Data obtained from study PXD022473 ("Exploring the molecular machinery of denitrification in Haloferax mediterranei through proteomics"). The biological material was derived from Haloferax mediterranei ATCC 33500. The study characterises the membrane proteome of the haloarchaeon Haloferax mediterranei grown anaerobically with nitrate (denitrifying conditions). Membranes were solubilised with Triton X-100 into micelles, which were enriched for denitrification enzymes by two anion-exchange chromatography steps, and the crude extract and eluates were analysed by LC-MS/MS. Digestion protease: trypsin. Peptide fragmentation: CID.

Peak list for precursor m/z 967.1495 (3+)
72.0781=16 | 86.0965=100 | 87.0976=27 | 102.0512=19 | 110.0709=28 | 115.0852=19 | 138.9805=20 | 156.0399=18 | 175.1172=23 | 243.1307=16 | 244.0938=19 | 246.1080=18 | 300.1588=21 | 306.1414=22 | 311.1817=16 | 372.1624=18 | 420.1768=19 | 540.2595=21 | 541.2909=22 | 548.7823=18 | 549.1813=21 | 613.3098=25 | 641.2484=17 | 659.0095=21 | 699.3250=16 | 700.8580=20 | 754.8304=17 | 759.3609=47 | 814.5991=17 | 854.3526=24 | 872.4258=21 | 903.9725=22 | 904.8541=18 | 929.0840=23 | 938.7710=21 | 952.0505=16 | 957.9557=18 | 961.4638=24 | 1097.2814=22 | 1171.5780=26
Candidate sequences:
1. [Carbamyl]-RGDPANEILSFAGEIDADLISMGTHAR (35%)
Ion assignments:
72.0781=16 <?> | 86.0965=100 <imm. L/I> | 87.0976=27 <?> | 102.0512=19 <?> | 110.0709=28 <imm. H> | 115.0852=19 <?> | 138.9805=20 <?> | 156.0399=18 <?> | 175.1172=23 <y1> | 243.1307=16 <?> | 244.0938=19 <int. NE> | 246.1080=18 <?> | 300.1588=21 <int. GEI> | 306.1414=22 <?> | 311.1817=16 <?> | 372.1624=18 <b3> | 420.1768=19 <?> | 540.2595=21 <b5> | 541.2909=22 <y5> | 548.7823=18 <b10^2> | 549.1813=21 <?> | 613.3098=25 <b11-18^2> | 641.2484=17 <?> | 659.0095=21 <?> | 699.3250=16 <?> | 700.8580=20 <?> | 754.8304=17 <?> | 759.3609=47 <y7> | 814.5991=17 <?> | 854.3526=24 <?> | 872.4258=21 <y8> | 903.9725=22 <?> | 904.8541=18 <?> | 929.0840=23 <?> | 938.7710=21 <?> | 952.0505=16 <?> | 957.9557=18 <b18^2> | 961.4638=24 <p-17^3> | 1097.2814=22 <?> | 1171.5780=26 <y11>